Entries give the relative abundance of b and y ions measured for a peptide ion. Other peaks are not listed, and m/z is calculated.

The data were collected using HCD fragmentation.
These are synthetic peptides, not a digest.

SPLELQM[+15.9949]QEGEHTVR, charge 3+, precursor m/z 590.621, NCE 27
175.119   11 = y1, 185.092   48 = b2, 256.651   6 = y4++, 298.176   25 = b3, 349.683   24 = y6++, 375.235   5 = y3, 414.204   7 = y7++, 427.219   41 = b4, 478.233   9 = y8++, 512.294   22 = y4,
551.751   32 = y9++, 615.780   41 = y10++, 668.361   7 = b6, 672.322   89 = y11++, 698.358   43 = y6, 736.844   100 = y12++, 793.386   96 = y13++, 827.401   21 = y7, 955.459   9 = y8, 1102.495   8 = y9

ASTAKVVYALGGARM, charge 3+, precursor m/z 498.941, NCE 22
150.058   3 = y1, 159.076   3 = b2, 246.123   2 = y5++, 302.665   18 = y6++, 306.159   1 = y2, 329.200   1 = b7++, 331.161   1 = b4, 338.184   3 = y7++, 377.197   2 = y3, 410.732   5 = b8++,
419.716   2 = y8++, 434.218   19 = y4, 446.250   16 = b9++, 459.256   1 = b5, 491.239   100 = y5, 502.792   4 = b10++, 531.303   2 = b11++, 558.325   2 = b6, 604.324   20 = y6, 618.350   2 = y12++,
657.393   8 = b7, 668.874   5 = y13++, 673.383   2 = b14++, 675.361   7 = y7, 712.390   2 = y14++, 820.456   10 = b8, 838.424   2 = y8, 891.493   40 = b9, 1004.578   1 = b10

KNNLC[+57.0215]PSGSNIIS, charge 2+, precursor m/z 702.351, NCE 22
106.050   1 = y1, 219.134   23 = y2, 243.145   1 = b2, 332.218   1 = y3, 357.188   1 = b3, 436.208   1 = b8++, 470.272   13 = b4, 479.724   1 = b9++, 533.293   1 = y5, 536.746   23 = b10++,
590.314   1 = y6, 593.288   100 = b11++, 630.303   33 = b5, 649.830   39 = b12++, 677.346   1 = y7, 727.356   1 = b6, 774.399   18 = y8, 814.388   3 = b7, 871.409   1 = b8, 934.430   5 = y9,
958.441   2 = b9, 1072.484   16 = b10, 1185.568   34 = b11

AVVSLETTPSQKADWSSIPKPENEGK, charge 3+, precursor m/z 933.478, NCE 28
147.113   3 = y1, 171.113   41 = b2, 204.134   9 = y2, 270.181   18 = b3, 333.177   3 = y3, 357.213   20 = b4, 401.209   4 = y7++, 447.220   5 = y4, 449.735   18 = y8++, 470.297   7 = b5,
593.309   3 = y11++, 599.340   12 = b6, 673.315   36 = y6, 686.349   11 = y12++, 700.388   7 = b7, 801.410   9 = y7, 807.412   4 = b15++, 843.428   5 = y15++, 898.463   100 = y8, 907.458   5 = y16++,
950.974   5 = y17++, 950.986   5 = b18++, 999.500   78 = y18++, 999.513   78 = b19++, 1011.547   7 = y9, 1050.024   26 = y19++, 1098.579   8 = y10, 1100.548   58 = y20++, 1165.069   47 = y21++, 1185.611   10 = y11,
1221.611   18 = y22++, 1265.127   40 = y23++, 1298.151   5 = b24++, 1314.661   17 = y24++, 1371.690   6 = y12, 1427.738   5 = b14

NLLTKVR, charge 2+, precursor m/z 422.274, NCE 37
175.119   55 = y1, 228.134   21 = b2, 252.169   2 = y4++, 274.187   10 = y2, 308.711   6 = y5++, 341.218   5 = b3, 365.253   1 = y6++, 402.282   17 = y3, 503.330   80 = y4, 616.414   100 = y5,
729.498   5 = y6

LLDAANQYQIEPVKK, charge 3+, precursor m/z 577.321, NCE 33
147.113   20 = y1, 227.175   48 = b2, 236.168   1 = y4++, 275.208   29 = y2, 342.202   18 = b3, 374.276   5 = y3, 413.239   9 = b4, 471.329   100 = y4, 484.277   5 = b5, 502.792   3 = y8++,
566.822   5 = y9++, 598.320   5 = b6, 600.372   30 = y5, 623.843   22 = y10++, 659.362   23 = y11++, 694.880   25 = y12++, 713.456   36 = y6, 726.378   9 = b7, 752.394   78 = y13++, 808.936   24 = y14++,
841.514   38 = y7, 1004.578   47 = y8, 1132.636   13 = y9, 1246.679   12 = y10, 1317.716   3 = y11, 1388.753   2 = y12

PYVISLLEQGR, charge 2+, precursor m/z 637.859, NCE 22
175.119   2 = y1, 232.140   8 = y2, 261.123   70 = b2, 360.192   100 = b3, 360.199   100 = y3, 458.267   1 = y8++, 473.276   42 = b4, 489.242   34 = y4, 507.801   3 = y9++, 560.308   17 = b5,
589.332   2 = y10++, 602.326   44 = y5, 673.392   17 = b6, 715.410   28 = y6, 786.476   16 = b7, 802.442   96 = y7, 915.519   90 = b8, 915.526   90 = y8, 1014.594   69 = y9, 1043.577   4 = b9,
1100.599   1 = b10, 1177.658   12 = y10

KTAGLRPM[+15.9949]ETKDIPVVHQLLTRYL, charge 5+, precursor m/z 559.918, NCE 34
132.102   32 = y1, 230.150   9 = b2, 242.154   4 = b7+++, 295.165   4 = y2, 333.203   3 = y5++, 358.208   1 = b4, 436.245   3 = b8++, 446.935   30 = y11+++, 448.903   14 = b12+++, 451.266   11 = y3,
453.774   2 = y7++, 486.598   10 = b13+++, 500.766   6 = b9++, 518.948   2 = b14+++, 522.303   41 = y8++, 551.290   14 = b10++, 551.971   1 = b15+++, 552.314   40 = y4, 571.838   18 = y9++, 584.994   2 = b16+++,
599.352   4 = y15+++, 615.337   13 = b11++, 621.372   10 = y10++, 630.680   9 = b17+++, 642.367   12 = y16+++, 665.398   40 = y5, 669.898   100 = y11++, 672.851   26 = b12++, 726.440   6 = y12++, 729.393   6 = b13++,
778.482   31 = y6, 783.954   6 = y13++, 813.458   3 = y20+++, 832.465   5 = y21+++, 906.541   23 = y7, 1043.600   12 = y8

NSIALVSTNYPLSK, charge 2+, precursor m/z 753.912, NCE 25
147.113   5 = y1, 202.082   19 = b2, 234.145   10 = y2, 315.166   50 = b3, 347.229   3 = y3, 386.203   49 = b4, 444.282   49 = y4, 499.287   25 = b5, 561.314   1 = y10++, 598.356   15 = b6,
607.345   10 = y5, 653.374   1 = y12++, 685.388   4 = b7, 721.388   10 = y6, 822.436   20 = y7, 900.479   1 = b9, 909.468   100 = y8, 1008.536   79 = y9, 1063.542   11 = b10, 1121.620   48 = y10,
1192.657   68 = y11, 1273.679   1 = b12, 1305.741   5 = y12

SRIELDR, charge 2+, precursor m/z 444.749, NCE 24
175.119   79 = y1, 244.140   10 = b2, 401.233   3 = y6++, 403.230   18 = y3, 486.267   17 = b4, 532.273   12 = y4, 599.351   8 = b5, 645.357   27 = y5, 714.378   100 = b6

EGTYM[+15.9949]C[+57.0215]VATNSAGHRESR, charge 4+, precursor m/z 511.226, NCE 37
175.119   14 = y1, 187.071   5 = b2, 262.151   25 = y2, 406.710   9 = y7++, 450.226   17 = y8++, 507.247   34 = y9++, 557.771   51 = y10++, 593.290   100 = y11++, 642.824   11 = y12++, 722.839   6 = y13++,
758.248   6 = b6

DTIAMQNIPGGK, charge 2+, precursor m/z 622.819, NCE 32
147.113   4 = y1, 204.134   3 = y2, 217.082   16 = b2, 261.156   10 = y3, 330.166   16 = b3, 358.208   100 = y4, 401.203   12 = b4, 471.293   4 = y5, 585.336   8 = y6, 713.394   14 = y7,
774.345   2 = b7, 844.435   25 = y8, 915.472   30 = y9, 984.482   10 = b9

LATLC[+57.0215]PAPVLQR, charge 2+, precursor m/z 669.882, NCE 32
175.119   5 = y1, 185.128   9 = b2, 286.176   19 = b3, 342.214   1 = y6++, 390.740   3 = y7++, 399.260   3 = b4, 470.755   9 = y8++, 515.330   1 = y4, 559.291   1 = b5, 612.383   14 = y5,
683.420   4 = y6, 727.381   1 = b7, 780.473   100 = y7, 940.503   36 = y8, 1053.587   6 = y9, 1154.635   4 = y10, 1225.672   1 = y11